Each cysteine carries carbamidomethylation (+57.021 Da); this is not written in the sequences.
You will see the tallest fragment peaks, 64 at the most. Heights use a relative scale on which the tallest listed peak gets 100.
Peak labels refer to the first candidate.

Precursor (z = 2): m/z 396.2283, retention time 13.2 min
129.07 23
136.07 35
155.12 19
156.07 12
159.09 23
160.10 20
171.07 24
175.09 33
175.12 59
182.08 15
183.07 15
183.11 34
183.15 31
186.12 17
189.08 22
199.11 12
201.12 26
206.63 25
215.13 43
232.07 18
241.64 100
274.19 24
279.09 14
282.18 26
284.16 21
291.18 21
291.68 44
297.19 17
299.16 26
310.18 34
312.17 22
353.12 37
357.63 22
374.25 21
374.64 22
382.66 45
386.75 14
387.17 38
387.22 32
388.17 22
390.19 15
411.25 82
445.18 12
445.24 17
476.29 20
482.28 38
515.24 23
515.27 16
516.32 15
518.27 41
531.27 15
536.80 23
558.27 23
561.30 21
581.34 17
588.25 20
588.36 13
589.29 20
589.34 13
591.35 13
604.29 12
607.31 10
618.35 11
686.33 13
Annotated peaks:
175.12: y1
274.19: y2
411.25: y3
482.28: y4
241.64: y4 2+
581.34: y5
291.18: y5 2+
310.18: b3
518.27: b5
183.11: a2
282.18: a3
387.22: parent-H2O 2+
Proposed sequence: (pyro)-QVVAHVR
Assignment confidence: secure
Runners-up: none
Modified residues: cyclisation to pyroglutamate on the N-terminus; Chemical formula: C35H58N12O9; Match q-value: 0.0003; Protein's organism: Homo sapiens; Stretches of unproven order: Q1-V2

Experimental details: This sample is of Homo sapiens origin. The sample: strain: HepaRG; material: differentiated HepaRG cells. Protease used: trypsin. The spectra were recorded on 6550 iFunnel Q-TOF LC/MS.